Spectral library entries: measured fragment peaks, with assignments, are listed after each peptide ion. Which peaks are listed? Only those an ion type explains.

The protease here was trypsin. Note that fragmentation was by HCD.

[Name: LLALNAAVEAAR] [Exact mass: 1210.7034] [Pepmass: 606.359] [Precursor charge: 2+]
ProductMz;RA;label
157.133;1105;int LA-CO
158.092;223;y1-NH3
175.119;1298;y1
185.128;1350;int LA
186.088;560;int NA
199.180;6860;a2
227.175;7271;b2
228.134;689;int LN
257.125;625;int NAA
298.212;4988;b3
299.171;1002;int ALN
317.192;1059;y3
370.210;684;int ALNA
446.235;1359;y4
508.314;232;b5-NH3
545.306;2754;y5
616.340;4500;y6
687.377;4509;y7
784.395;739;y8-NH3
801.420;10000;y8
897.472;306;y9-NH3
914.504;5044;y9
968.522;717;y10-NH3
985.543;8359;y10
1098.629;709;y11
$$$$
Certainty: near certain